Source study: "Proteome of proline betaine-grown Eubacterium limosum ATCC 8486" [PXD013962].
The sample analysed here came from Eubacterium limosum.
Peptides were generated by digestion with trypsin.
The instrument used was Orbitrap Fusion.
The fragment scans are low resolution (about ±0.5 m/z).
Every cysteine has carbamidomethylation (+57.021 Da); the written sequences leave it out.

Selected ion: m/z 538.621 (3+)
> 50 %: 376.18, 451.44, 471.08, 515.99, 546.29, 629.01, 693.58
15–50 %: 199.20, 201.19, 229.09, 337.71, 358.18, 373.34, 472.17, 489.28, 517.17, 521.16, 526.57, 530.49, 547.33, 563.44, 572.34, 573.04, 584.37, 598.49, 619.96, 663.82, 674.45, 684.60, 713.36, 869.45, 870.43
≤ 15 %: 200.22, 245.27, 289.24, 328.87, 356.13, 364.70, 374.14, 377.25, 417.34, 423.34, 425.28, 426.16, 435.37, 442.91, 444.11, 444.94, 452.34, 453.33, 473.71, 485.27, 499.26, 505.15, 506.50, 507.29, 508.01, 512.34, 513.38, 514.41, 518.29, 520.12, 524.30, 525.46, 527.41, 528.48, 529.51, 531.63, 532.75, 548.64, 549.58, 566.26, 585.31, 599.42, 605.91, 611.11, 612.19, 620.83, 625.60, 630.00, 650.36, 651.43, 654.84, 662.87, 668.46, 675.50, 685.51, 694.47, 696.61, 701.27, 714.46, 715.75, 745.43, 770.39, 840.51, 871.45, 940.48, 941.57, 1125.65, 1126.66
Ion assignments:
mz,ion
289.24,y2 +NR
376.18,y3 +S
489.28,y4 +L
245.27,y4^2+
546.29,y5 +G
674.45,y6 +Q
337.71,y6^2+
745.43,y7 +A
373.34,y7^2+
451.44,y9^2+ +GV
515.99,y10^2+ +E
572.34,y11^2+ +I
629.01,y12^2+ +I
693.58,y13^2+ +E
229.09,b2 +DL
358.18,b3 +E
584.37,b5 +II
713.36,b6 +E
770.39,b7 +G
869.45,b8 +V
435.37,b8^2+
940.48,b9 +A
471.08,b9^2+
1125.65,b11 +QG
563.44,b11^2+
619.96,b12^2+ +L
663.82,b13^2+ +S
566.26,b5-18
201.19,a2
532.75,p-18^3+
377.25,y3 iso1
547.33,y5 iso1
585.31,b5 iso1
675.50,y6 iso1
714.46,b6 iso1
870.43,b8 iso1
941.57,b9 iso1
1126.66,b11 iso1
Proposed peptides:
1. DLEIIEGVAQGLSNR	almost certain, 99%
Modified residues: none | Matched intensity: 65% | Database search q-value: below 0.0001 | Precursor neutral mass: 1612.841 Da | Stretches of unproven order: D1-L2, N14-R15